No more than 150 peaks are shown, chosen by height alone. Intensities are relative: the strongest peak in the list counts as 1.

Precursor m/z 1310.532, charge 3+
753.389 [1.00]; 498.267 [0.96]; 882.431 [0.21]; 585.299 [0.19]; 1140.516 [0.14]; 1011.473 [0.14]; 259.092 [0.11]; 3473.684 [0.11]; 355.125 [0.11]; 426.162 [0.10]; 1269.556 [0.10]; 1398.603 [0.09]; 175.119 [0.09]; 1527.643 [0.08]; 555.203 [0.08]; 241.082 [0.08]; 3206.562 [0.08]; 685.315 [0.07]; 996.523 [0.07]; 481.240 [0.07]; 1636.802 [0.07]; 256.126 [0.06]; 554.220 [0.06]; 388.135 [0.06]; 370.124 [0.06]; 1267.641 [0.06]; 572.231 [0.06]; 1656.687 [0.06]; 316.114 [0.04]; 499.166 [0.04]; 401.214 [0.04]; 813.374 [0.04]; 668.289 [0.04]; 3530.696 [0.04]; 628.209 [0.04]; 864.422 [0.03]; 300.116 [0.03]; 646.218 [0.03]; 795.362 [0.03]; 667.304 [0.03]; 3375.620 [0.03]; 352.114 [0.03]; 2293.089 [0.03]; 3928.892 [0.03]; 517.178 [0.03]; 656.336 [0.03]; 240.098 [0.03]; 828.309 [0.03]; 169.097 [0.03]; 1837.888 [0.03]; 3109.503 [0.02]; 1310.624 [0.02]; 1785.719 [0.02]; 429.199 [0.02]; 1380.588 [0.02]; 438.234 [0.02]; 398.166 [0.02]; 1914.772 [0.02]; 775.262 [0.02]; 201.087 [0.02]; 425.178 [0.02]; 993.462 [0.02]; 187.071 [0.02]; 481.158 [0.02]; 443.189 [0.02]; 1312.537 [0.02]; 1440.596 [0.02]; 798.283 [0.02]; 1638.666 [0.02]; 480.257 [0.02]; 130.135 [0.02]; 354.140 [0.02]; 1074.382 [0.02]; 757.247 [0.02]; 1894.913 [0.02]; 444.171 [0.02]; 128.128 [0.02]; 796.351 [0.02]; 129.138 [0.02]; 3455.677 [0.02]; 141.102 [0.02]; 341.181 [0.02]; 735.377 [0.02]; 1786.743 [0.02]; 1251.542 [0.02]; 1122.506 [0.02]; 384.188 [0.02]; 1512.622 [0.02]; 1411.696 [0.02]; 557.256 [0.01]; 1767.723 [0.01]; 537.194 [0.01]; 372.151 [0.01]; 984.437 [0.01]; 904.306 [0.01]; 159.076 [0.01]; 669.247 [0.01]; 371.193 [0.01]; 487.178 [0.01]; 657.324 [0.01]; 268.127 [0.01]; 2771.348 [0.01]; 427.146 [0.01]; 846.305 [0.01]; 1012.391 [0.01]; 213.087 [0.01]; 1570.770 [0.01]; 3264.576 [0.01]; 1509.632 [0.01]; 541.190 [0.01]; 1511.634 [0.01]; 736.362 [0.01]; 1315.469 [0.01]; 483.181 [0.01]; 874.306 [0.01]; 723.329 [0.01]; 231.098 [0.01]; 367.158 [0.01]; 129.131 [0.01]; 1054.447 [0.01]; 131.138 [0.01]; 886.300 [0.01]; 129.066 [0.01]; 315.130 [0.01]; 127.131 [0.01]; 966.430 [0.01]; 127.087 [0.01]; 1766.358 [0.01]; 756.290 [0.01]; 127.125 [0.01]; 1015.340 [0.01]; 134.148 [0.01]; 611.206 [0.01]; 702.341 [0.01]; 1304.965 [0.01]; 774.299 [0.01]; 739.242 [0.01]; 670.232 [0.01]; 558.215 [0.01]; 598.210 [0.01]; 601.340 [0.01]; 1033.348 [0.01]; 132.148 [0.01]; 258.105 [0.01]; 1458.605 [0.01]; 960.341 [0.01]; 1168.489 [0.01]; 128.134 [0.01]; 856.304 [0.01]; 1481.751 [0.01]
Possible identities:
1) QQDAEIQGNSDGSQAGEDNAEEEEEEEEEPASPPER [confident, 99%]
Modifications: none
Elemental formula: C154H233N45O76
Matched intensity: 77%
Bonds covered: 22 of 35
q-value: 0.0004
Protein match: Ephexin-1 (Ngef, Q5BKC9)
Residues the ladder does not order: Q1-D3, G8-N9, S10-Q14, A15-A20, P34-E35
Fragment assignments:
tag reporter	127.125
tag reporter	127.131
tag reporter	128.128
tag reporter	128.134
internal AG	129.066
tag reporter	129.131
tag reporter	129.138
tag reporter	130.135
tag reporter	131.138
tag reporter	132.148
tag reporter	134.148
internal PA-CO	141.102
internal AS	159.076
internal PA	169.097
y1	175.119
internal DA	187.071
internal AE	201.087
internal EE-CO	231.098
b2-NH3	240.098
internal EE-H2O	241.082
internal EE	259.092
internal QDA	315.130
internal DAE	316.114
b3-H2O	354.140
b3-NH3	355.125
internal EEE-H2O	370.124
internal EIQ	371.193
b3	372.151
y3-NH3	384.188
internal EEE	388.135
y3	401.214
b4-H2O	425.178
b4-NH3	426.162
internal DAEI	429.199
b4	443.189
internal QDAE	444.171
y4-H2O	480.257
y4-NH3	481.240
y4	498.267
internal EEEE	517.178
b5-H2O	554.220
b5-NH3	555.203
b5	572.231
y5	585.299
y6	656.336
a6	657.324
b6-H2O	667.304
b6-NH3	668.289
b6	685.315
y7-H2O	735.377
y7-NH3	736.362
y7	753.389
b7-H2O	795.362
b7-NH3	796.351
b7	813.374
y8-H2O	864.422
y8	882.431
b9-H2O	966.430
b9	984.437
y9-H2O	993.462
y9	1011.473
b10-NH3	1054.447
y10-H2O	1122.506
y10	1140.516
b11-H2O	1168.489
y11-H2O	1251.542
y11	1269.556
b13-H2O	1312.537
y12-H2O	1380.588
y12	1398.603
b14-H2O	1440.596
b14	1458.605
y13-H2O	1509.632
b15-H2O	1511.634
b15-NH3	1512.622
y13	1527.643
y14-H2O	1638.666
y14	1656.687
y15-H2O	1767.723
y15	1785.719
y16	1914.772

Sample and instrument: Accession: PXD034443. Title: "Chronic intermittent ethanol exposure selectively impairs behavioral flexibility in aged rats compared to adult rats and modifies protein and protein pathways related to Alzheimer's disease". Organism(s): Rattus norvegicus. Proteolysis: trypsin. Note that the instrument was Q Exactive HF.